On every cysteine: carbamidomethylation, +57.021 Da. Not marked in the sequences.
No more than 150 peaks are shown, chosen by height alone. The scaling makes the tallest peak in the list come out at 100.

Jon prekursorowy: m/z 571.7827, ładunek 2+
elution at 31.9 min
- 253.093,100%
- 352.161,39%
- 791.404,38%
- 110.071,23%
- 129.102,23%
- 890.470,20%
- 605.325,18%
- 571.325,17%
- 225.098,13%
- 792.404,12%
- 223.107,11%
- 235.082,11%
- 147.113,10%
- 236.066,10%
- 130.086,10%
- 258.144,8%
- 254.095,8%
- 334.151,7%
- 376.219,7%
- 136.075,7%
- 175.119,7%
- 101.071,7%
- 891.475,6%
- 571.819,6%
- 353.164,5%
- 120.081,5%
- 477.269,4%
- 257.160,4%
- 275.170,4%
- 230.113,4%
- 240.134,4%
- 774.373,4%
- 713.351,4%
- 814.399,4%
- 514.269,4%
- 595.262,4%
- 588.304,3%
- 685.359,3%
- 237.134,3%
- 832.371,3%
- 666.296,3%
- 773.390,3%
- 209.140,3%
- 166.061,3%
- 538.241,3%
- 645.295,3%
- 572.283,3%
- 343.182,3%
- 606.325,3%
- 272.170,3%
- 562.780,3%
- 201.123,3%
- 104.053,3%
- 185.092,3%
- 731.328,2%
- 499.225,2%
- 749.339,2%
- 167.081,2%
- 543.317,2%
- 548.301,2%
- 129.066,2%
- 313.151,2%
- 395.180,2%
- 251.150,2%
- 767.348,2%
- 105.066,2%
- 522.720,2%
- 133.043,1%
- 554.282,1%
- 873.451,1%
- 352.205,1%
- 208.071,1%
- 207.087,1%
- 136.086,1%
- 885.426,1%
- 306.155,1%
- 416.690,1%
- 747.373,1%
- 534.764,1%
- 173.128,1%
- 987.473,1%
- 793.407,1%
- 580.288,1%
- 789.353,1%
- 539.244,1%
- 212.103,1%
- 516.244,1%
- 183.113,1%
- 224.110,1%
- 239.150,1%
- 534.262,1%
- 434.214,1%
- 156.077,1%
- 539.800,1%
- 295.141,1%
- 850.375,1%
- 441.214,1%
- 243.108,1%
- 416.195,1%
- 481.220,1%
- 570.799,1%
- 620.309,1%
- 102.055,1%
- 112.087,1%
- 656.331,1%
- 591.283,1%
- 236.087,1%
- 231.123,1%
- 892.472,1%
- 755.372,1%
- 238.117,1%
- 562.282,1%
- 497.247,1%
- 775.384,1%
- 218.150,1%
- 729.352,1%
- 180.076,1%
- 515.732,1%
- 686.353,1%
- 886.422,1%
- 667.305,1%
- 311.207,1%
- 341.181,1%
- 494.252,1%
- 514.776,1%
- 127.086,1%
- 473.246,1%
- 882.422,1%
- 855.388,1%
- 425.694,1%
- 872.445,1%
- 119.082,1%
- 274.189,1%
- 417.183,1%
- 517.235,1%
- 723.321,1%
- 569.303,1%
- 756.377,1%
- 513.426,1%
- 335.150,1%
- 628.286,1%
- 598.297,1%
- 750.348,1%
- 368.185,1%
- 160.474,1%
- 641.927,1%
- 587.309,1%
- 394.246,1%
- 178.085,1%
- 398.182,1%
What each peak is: 147.113 y1; 275.170 y2; 376.219 y3; 477.269 y4; 548.301 y5; 605.325 y6; 791.404 y7; 890.470 y8; 514.269 y9^2+; 253.093 b2; 352.161 b3; 538.241 b4; 595.262 b5; 666.296 b6; 767.348 b7; 129.102 y1-H2O; 130.086 y1-NH3; 257.160 y2-H2O; 258.144 y2-NH3; 587.309 y6-H2O; 588.304 y6-NH3; 773.390 y7-H2O; 774.373 y7-NH3; 873.451 y8-NH3; 235.082 b2-H2O; 334.151 b3-H2O; 749.339 b7-H2O; 850.375 b8-H2O; 425.694 b8-H2O^2+; 225.098 a2; 562.780 precursor-H2O^2+; 129.066 int GA; 209.140 int HV-CO; 212.103 int TQ-H2O; 230.113 int TQ; 237.134 int HV; 416.195 int WGAT; 101.071 imm. Q; 110.071 imm. H; 236.087 b2-H2O M+1; 254.095 b2 M+1; 335.150 b3-H2O M+1; 353.164 b3 M+1; 539.244 b4 M+1; 606.325 y6 M+1; 667.305 b6 M+1; 750.348 b7-H2O M+1; 792.404 y7 M+1; 793.407 y7 M+2; 891.475 y8 M+1; 892.472 y8 M+2
Proposed sequence: DHVWGATTQK
Conf.: 0.99
PTMs: none; Elemental formula: C50H75N15O16; Monoisotopic mass: 1141.5516 Da; Bonds covered: 9 of 9; Organism: Homo sapiens

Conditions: The sample comes from Homo sapiens. The sample: material: ejaculated spermatozoa. Proteolysis was carried out with trypsin. The method of fragmentation was HCD.